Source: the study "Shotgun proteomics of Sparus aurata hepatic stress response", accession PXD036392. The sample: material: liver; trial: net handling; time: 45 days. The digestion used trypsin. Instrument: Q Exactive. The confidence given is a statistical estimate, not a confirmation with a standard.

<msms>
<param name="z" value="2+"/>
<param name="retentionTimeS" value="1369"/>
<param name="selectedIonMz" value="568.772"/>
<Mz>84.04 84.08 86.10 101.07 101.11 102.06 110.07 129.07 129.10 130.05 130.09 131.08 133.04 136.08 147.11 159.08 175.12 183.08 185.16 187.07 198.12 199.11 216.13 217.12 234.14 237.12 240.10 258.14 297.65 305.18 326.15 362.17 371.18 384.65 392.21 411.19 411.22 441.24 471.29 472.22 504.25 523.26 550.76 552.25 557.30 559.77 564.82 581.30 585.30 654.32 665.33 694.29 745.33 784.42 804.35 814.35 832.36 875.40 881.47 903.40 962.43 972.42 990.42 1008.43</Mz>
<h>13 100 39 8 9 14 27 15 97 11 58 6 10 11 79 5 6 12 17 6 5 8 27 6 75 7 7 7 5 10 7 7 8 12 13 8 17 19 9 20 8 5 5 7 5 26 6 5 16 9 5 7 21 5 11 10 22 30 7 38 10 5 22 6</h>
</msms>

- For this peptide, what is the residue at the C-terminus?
  K = lysine.

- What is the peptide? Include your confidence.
  #1 [Acetyl]-SADRLC[Carbamidomethyl]SASK [confident, 99%]

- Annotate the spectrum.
  147.11 (y1); 234.14 (y2); 305.18 (y3); 392.21 (y4); 552.25 (y5); 665.33 (y6); 411.22 (y7^2+); 504.25 (y9^2+); 130.05 (b1); 472.22 (b4); 585.30 (b5); 745.33 (b6); 832.36 (b7); 903.40 (b8); 990.42 (b9); 129.10 (y1-H2O); 130.09 (y1-NH3); 216.13 (y2-H2O); 217.12 (y2-NH3); 183.08 (b2-H2O); 814.35 (b7-H2O); 972.42 (b9-H2O); 102.06 (a1); 557.30 (a5); 875.40 (a8); 962.43 (a9); 559.77 (p-H2O^2+); 131.08 (int(SA-CO)); 159.08 (int(SA)); 187.07 (int(AD)); 84.08 (imm(K-NH3)); 86.10 (imm(L/I)); 101.11 (imm(K)); 133.04 (imm(C(cam)))